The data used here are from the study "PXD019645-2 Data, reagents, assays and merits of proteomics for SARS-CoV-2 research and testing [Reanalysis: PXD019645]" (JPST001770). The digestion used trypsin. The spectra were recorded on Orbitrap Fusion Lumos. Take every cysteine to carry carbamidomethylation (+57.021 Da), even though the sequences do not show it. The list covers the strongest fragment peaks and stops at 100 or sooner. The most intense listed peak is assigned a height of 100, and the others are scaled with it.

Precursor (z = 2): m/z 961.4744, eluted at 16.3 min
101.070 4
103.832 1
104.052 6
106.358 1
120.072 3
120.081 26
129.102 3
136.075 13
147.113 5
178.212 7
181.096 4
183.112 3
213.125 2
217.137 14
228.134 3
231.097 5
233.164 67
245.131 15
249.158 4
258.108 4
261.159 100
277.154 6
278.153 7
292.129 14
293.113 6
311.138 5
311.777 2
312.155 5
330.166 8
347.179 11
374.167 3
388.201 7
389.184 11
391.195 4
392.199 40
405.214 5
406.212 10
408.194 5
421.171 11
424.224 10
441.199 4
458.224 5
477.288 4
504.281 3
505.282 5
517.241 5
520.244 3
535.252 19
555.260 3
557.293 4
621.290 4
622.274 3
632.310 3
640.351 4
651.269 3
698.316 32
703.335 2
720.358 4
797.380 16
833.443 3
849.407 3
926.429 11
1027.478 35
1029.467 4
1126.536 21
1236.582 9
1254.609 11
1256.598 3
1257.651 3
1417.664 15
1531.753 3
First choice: FIMLYQVTEVYEQMK (prob. 0.99)
Modifications: none; Elemental formula: C89H136N18O25S2; Calculated mass: 1920.9365 Da; Precursor mass error: -1.2 ppm; Explained intensity: 85%; Cleavages seen: 13 of 14; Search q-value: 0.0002; Observed mass: 1920.934 Da
What each peak is: y1 (147.11), y2 (278.15), y3 (406.21), y4 (535.25), y5 (698.32), y6 (797.38), y7 (926.43), y8 (1027.48), y9 (1126.54), y10 (1254.61), y11 (1417.66), b2 (261.16), b3 (392.20), b4 (505.28), y1-H2O (129.10), y3-H2O (388.20), y3-NH3 (389.18), y4-H2O (517.24), y9-NH3²⁺ (555.26), y10-H2O (1236.58), a2 (233.16), a4 (477.29), internal IM-CO (217.14), internal QV (228.13), internal TE (231.10), internal IM (245.13), internal LY-CO (249.16), internal EQ (258.11), internal LY (277.15), internal YQ (292.13), internal YE (293.11), internal VTE-H2O (312.16), internal VTE (330.17), internal YQV (391.20), internal LYQ (405.21), internal MLY (408.19), internal YEQ (421.17), internal QVTE (458.22), internal LYQV (504.28), imm(Q) (101.07), imm(M) (104.05), imm(F) (120.08), imm(Y) (136.08)